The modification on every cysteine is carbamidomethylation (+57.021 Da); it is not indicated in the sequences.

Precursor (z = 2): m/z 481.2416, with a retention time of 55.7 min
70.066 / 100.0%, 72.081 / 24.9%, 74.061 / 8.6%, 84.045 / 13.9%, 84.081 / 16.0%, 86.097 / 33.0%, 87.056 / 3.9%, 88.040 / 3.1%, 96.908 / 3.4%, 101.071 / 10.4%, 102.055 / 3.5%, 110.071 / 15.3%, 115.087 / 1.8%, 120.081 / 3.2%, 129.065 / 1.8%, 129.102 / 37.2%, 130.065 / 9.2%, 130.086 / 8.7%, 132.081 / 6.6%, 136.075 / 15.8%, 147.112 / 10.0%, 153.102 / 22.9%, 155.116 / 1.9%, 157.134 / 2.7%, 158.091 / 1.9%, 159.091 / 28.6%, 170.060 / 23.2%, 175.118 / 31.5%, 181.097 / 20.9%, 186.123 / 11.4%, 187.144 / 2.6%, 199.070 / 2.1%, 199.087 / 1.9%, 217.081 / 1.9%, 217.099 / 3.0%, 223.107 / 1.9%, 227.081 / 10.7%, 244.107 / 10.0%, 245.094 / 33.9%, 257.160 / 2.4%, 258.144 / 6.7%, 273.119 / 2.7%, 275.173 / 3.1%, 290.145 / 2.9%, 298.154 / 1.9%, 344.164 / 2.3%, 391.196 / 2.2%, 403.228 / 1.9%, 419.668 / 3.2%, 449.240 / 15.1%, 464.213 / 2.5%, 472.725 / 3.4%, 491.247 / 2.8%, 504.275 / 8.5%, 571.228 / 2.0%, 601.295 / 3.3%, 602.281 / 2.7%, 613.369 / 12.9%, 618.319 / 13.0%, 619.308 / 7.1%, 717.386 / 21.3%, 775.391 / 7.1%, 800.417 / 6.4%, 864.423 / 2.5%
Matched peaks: 175.118 (y1+), 290.145 (y2+), 403.228 (y3+), 504.275 (y4+), 618.319 (y5+), 717.386 (y6+), 864.423 (y7+), 245.094 (b2+), 344.164 (b3+), 158.091 (y1-NH3+), 273.119 (y2-NH3+), 601.295 (y5-NH3+), 181.097 (b2-CH4SO+), 227.081 (b2-H2O+), 217.099 (a2+), 449.240 (prec-CH4SO++), 472.725 (prec-NH3++), 70.066 (imm P), 72.081 (imm V), 74.061 (imm T), 86.097 (imm L/I), 87.056 (imm N), 88.040 (imm D)
Peptide candidates:
- PM(ox)VNTIDR: very strong, 99%
Modifications: oxidation on M2
Intensity explained: 52%
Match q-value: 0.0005
Observed mass: 960.469 Da
Order not fixed by the main ion series: none

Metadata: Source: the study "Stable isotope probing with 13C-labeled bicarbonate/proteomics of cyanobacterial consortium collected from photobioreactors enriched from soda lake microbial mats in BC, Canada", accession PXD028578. Sampled organism(s): Phormidium sp. OSCR. Recorded for this sample: material: cell pellet; treatment: 13C-bicarbonate (2% 13C); setting: stirred photobioreactor, 16:8 h light:dark. Peptides were produced with trypsin as the protease. MS2 spectra: HCD, acquired on Q Exactive.